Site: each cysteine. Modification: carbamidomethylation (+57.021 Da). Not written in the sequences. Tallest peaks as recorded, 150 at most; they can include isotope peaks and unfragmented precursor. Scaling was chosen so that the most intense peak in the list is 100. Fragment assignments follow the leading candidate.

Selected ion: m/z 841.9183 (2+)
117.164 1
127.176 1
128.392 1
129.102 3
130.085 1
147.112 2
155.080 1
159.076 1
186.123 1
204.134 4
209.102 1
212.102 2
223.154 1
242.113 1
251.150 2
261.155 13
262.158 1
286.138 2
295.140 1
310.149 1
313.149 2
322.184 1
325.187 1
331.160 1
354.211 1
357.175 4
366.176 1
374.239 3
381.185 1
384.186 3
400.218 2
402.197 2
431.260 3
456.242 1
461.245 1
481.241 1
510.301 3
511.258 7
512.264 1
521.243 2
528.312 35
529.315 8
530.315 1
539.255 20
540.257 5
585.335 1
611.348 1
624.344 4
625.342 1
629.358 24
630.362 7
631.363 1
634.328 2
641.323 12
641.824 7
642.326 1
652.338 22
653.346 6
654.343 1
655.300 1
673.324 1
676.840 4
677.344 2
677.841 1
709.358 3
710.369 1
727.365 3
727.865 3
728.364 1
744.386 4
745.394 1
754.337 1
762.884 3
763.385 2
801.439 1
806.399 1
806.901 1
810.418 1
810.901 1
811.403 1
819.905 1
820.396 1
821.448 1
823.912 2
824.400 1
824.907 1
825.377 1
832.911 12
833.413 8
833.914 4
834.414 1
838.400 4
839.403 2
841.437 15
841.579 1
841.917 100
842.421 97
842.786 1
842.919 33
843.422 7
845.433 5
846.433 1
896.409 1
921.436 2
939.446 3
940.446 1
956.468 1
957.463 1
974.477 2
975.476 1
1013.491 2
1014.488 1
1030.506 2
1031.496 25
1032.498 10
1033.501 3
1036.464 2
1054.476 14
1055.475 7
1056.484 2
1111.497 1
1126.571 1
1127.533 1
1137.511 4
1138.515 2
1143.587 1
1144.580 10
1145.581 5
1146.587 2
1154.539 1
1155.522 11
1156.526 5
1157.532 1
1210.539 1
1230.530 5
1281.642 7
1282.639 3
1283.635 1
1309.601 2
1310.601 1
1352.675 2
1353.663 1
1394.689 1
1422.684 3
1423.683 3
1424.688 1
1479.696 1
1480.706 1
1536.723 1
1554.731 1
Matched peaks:
841.917 → p++
842.421 → p++ isotope
528.312 → y6+
842.919 → p++ 2nd isotope
1031.496 → y11+
629.358 → y7+
652.338 → b7+
539.255 → b6+
1054.476 → b11+
261.155 → y3+
832.911 → p-H2O++
641.323 → y13++
1155.522 → b12+
1144.580 → y12+
1032.498 → y11+ isotope
833.413 → p-H2O++ isotope
529.315 → y6+ isotope
630.362 → y7+ isotope
843.422 → p++ 3rd isotope
1055.475 → b11+ isotope
641.824 → y13++ isotope
511.258 → a6+
1281.642 → y13+
653.346 → b7+ isotope
1145.581 → y12+ isotope
1156.526 → b12+ isotope
845.433 → y9+
540.257 → b6+ isotope
744.386 → y8+
1137.511 → b12-H2O+
204.134 → y2+
838.400 → b9+
624.344 → a7+
833.914 → p-H2O++ 2nd isotope
676.840 → y14++
1282.639 → y13+ isotope
384.186 → b5-H2O+
727.365 → y15++
431.260 → y5+
1422.684 → b15+
129.102 → y1-H2O+
939.446 → b10+
1423.683 → b15+ isotope
727.865 → y15++ isotope
709.358 → b8+
374.239 → y4+
1033.501 → y11+ 2nd isotope
762.884 → y16++
634.328 → b7-H2O+
313.149 → b4-H2O+
1138.515 → b12-H2O+ isotope
147.112 → y1+
521.243 → b6-H2O+
1352.675 → y14+
974.477 → y10+
839.403 → b9+ isotope
251.150 → HI internal
677.344 → y14++ isotope
763.385 → y16++ isotope
1309.601 → b14+
1013.491 → y11-H2O+
212.102 → b3-H2O+
1036.464 → b11-H2O+
402.197 → b5+
1056.484 → b11+ 2nd isotope
921.436 → b10-H2O+
1146.587 → y12+ 2nd isotope
625.342 → a7+ isotope
820.396 → b9-H2O+
940.446 → b10+ isotope
331.160 → b4+
1479.696 → b16+
642.326 → y13++ 2nd isotope
745.394 → y8+ isotope
262.158 → y3+ isotope
1127.533 → a12+
834.414 → p-H2O++ 3rd isotope
1157.532 → b12+ 2nd isotope
209.102 → AH internal
846.433 → y9+ isotope
611.348 → y7-H2O+
223.154 → HI-CO internal
512.264 → a6+ isotope
155.080 → PG internal
130.085 → y1-NH3+
631.363 → y7+ 2nd isotope
530.315 → y6+ 2nd isotope
806.399 → y17++
1536.723 → b17+
1424.688 → b15+ 2nd isotope
975.476 → y10+ isotope
1394.689 → a15+
1014.488 → y11-H2O+ isotope
806.901 → y17++ isotope
310.149 → TAH internal
325.187 → PGLG internal
1283.635 → y13+ 2nd isotope
728.364 → y15++ 2nd isotope
1310.601 → b14+ isotope
1480.706 → b16+ isotope
186.123 → y2-H2O+
322.184 → AHI internal
381.185 → ATAH internal
1126.571 → y12-H2O+
956.468 → y10-H2O+
677.841 → y14++ 2nd isotope
655.300 → b14++
159.076 → b2+
Top candidate: ASATAHIGETN[Deamidated]TPGLGGK, probability 0.99
Formula: C70H115N21O27

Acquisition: Sample details: organism: Synechococcus; treatment: cyanophage infection. The sample was digested using trypsin. The measurements used Q Exactive as the mass spectrometer and HCD for fragmentation.